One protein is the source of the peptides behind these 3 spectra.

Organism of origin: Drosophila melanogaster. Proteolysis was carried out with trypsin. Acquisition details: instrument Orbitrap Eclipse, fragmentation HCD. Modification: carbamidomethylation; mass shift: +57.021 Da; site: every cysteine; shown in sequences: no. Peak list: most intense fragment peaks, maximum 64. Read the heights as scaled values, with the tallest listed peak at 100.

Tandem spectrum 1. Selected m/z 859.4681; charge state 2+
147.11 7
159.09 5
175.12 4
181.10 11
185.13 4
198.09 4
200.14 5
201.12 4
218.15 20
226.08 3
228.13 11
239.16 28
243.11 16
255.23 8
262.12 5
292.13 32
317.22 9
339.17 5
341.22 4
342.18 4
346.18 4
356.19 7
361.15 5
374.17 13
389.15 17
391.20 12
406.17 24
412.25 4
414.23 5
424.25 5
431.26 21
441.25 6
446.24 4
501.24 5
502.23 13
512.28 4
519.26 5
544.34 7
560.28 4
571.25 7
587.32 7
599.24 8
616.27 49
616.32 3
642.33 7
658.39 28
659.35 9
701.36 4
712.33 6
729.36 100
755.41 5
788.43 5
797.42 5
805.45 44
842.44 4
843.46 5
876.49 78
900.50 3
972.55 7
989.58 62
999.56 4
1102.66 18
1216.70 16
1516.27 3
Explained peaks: y(1) at 147.11 | internal LA at 185.13 | y(2)-H2O at 200.14 | y(2)-NH3 at 201.12 | y(2) at 218.15 | internal NL at 228.13 | internal QN at 243.11 | internal FN at 262.12 | internal YQ at 292.13 | y(3) at 317.22 | internal NLL at 341.22 | internal NLN at 342.18 | a(3) at 346.18 | internal QNL at 356.19 | b(3) at 374.17 | internal VYQ at 391.20 | internal YQN at 406.17 | internal NLLA at 412.25 | y(4)-NH3 at 414.23 | y(4) at 431.26 | internal NLNV at 441.25 | internal LAFN at 446.24 | b(4) at 502.23 | internal YQNL at 519.26 | y(5) at 544.34 | b(5)-NH3 at 599.24 | b(5) at 616.27 | y(6) at 658.39 | a(6) at 701.36 | b(6)-NH3 at 712.33 | b(6) at 729.36 | y(7)-NH3 at 788.43 | y(7) at 805.45 | b(7) at 842.44 | y(8) at 876.49 | y(9)-NH3 at 972.55 | y(9) at 989.58 | y(10) at 1102.66 | y(11) at 1216.70
Interpretation: [Gln->pyro-Glu]-QVYQNLLAFNLNVAK (confidence 0.99)

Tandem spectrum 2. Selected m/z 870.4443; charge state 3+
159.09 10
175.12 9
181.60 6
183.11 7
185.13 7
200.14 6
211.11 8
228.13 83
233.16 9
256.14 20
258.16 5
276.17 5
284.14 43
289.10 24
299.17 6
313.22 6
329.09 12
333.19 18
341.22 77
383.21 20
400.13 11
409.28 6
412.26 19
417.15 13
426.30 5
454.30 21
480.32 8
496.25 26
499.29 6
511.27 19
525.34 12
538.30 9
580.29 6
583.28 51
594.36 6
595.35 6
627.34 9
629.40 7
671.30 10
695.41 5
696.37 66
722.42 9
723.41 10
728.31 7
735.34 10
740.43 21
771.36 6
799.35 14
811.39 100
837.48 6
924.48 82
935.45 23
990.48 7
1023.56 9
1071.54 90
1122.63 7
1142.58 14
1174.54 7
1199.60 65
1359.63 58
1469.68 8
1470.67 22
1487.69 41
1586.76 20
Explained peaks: immonium W at 159.09 | y(1) at 175.12 | internal IA at 185.13 | a(2) at 200.14 | b(2)-NH3 at 211.11 | b(2) at 228.13 | internal PW-CO at 256.14 | y(2) at 276.17 | internal PW at 284.14 | internal QC at 289.10 | a(3) at 313.22 | y(3) at 333.19 | b(3) at 341.22 | internal PWV at 383.21 | internal NLIA at 412.26 | internal QCGA at 417.15 | a(4) at 426.30 | b(4) at 454.30 | y(4) at 496.25 | internal QPWV at 511.27 | b(5) at 525.34 | y(5) at 583.28 | b(6)-H2O at 594.36 | b(6)-NH3 at 595.35 | internal PWVQC at 671.30 | y(6) at 696.37 | b(7)-H2O at 722.42 | b(7)-NH3 at 723.41 | internal PWVQCG at 728.31 | y(13)-H2O++ at 735.34 | b(7) at 740.43 | y(7) at 811.39 | b(8) at 837.48 | y(8) at 924.48 | y(16)++ at 935.45 | y(17)-H2O++ at 990.48 | b(9) at 1023.56 | y(9) at 1071.54 | b(10) at 1122.63 | y(10) at 1142.58 | y(11) at 1199.60 | y(12) at 1359.63 | y(13)-H2O at 1469.68 | y(13)-NH3 at 1470.67 | y(13) at 1487.69 | y(14) at 1586.76
Interpretation: LNLIASQPWVQCGAFLDLSYGTR (confidence 0.99)

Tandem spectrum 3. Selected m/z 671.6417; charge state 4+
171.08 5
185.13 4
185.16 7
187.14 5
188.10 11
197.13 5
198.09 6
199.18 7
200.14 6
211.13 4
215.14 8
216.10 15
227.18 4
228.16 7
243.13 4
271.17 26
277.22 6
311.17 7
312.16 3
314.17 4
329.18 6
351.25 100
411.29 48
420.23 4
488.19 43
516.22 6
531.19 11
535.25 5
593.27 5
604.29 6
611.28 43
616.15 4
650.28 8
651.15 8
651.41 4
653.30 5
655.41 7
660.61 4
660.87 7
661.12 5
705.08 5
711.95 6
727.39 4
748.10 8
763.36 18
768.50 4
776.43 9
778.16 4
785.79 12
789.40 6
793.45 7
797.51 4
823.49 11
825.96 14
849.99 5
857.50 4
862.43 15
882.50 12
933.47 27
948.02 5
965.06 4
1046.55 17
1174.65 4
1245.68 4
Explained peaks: a(2) at 188.10 | b(2)-H2O at 198.09 | b(2) at 216.10 | b(3)-H2O at 311.17 | b(3)-NH3 at 312.16 | internal IEA at 314.17 | b(3) at 329.18 | y(3) at 420.23 | y(4) at 535.25 | y(5) at 650.28 | y(20)+++ at 705.08 | y(21)+++ at 748.10 | y(6) at 763.36 | y(22)+++ at 785.79 | y(15)++ at 793.45 | y(23)+++ at 823.49 | y(16)++ at 857.50 | y(7) at 862.43 | y(8) at 933.47 | y(18)++ at 965.06 | y(9) at 1046.55 | y(10) at 1174.65 | y(11) at 1245.68
Interpretation: NTLIEALSKKGIAVAKLAVLDDCIK (confidence 0.99)

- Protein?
  Tripeptidyl-peptidase 2 (TppII, Q9V6K1).

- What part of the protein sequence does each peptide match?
  LNLIASQPWVQCGAFLDLSYGTR (675-697), QVYQNLLAFNLNVAK (933-947), NTLIEALSKKGIAVAKLAVLDDCIK (1325-1349).

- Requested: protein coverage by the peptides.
  63 of 1441 residues; coverage 4%.